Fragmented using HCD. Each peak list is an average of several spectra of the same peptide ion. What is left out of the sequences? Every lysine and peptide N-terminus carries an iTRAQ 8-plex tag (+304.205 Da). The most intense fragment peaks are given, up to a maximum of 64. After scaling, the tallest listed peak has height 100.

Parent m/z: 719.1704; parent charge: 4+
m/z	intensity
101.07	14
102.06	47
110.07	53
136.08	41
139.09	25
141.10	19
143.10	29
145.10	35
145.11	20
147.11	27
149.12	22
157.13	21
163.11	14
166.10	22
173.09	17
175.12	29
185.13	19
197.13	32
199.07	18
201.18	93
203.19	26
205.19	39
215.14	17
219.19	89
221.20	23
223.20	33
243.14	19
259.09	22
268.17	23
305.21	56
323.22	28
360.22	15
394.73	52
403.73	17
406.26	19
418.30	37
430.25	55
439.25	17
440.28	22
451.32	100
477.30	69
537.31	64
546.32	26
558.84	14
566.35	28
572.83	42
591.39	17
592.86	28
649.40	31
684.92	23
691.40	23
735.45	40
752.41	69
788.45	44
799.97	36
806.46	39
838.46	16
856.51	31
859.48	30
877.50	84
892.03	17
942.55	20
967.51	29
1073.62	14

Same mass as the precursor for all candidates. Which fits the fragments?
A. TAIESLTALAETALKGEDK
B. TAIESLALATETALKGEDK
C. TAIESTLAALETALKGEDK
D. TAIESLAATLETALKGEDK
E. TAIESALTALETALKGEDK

Option E.

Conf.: near certain, 99%
Explained peaks:
E immonium 102.06
intact tag 305.21
b1 406.26
y1 451.32
b2 477.30
y2 566.35
y5 2+ 592.86
y6 2+ 649.40
y7 2+ 684.92
y8 2+ 735.45
y4 752.41
b5-H2O 788.45
y9 2+ 799.97
b5 806.46
y10 2+ 856.51
b6-H2O 859.48
b6 877.50
y11 2+ 892.03
y12 2+ 942.55
b8-H2O 1073.62